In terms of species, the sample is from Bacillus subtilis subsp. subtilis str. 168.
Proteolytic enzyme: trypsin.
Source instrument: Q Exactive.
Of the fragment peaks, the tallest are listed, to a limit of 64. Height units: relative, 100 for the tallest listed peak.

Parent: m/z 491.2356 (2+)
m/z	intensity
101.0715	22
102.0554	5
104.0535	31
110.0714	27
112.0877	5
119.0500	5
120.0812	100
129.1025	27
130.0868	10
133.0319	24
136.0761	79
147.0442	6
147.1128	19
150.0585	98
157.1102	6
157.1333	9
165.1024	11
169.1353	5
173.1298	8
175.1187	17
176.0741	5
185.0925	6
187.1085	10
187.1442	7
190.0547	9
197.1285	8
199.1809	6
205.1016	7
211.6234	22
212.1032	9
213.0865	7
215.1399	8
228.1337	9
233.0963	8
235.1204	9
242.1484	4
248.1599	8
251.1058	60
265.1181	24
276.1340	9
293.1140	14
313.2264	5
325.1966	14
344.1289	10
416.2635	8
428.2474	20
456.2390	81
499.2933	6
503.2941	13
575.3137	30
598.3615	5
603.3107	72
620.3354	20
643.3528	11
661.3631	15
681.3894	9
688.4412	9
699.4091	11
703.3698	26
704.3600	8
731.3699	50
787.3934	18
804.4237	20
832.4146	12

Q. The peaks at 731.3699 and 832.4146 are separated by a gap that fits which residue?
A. Delta = 101.0447; match: threonine (T) (residue mass 101.0477).

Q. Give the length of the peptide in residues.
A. A total of 8 residues.

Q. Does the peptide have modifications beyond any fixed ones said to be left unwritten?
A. Nope.

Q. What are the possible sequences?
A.
1. RPAMFQTM (98%)

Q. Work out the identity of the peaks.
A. 101.0715 imm Q; 104.0535 imm M; 112.0877 imm R-NH3; 120.0812 imm F; 150.0585 y1; 233.0963 y2-H2O; 251.1058 y2; 276.1340 internal FQ; 325.1966 b3; 428.2474 a4; 456.2390 b4; 575.3137 a5; 603.3107 b5; 703.3698 a6; 731.3699 b6; 804.4237 a7; 832.4146 b7

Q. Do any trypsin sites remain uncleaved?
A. No missed sites.

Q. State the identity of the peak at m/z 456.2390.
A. m/z 456.2390 = b4; the first 4 residues (RPAM), charge 1+.

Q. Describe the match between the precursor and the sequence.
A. Against the calculated m/z of 491.2359, the error is -0.6 ppm.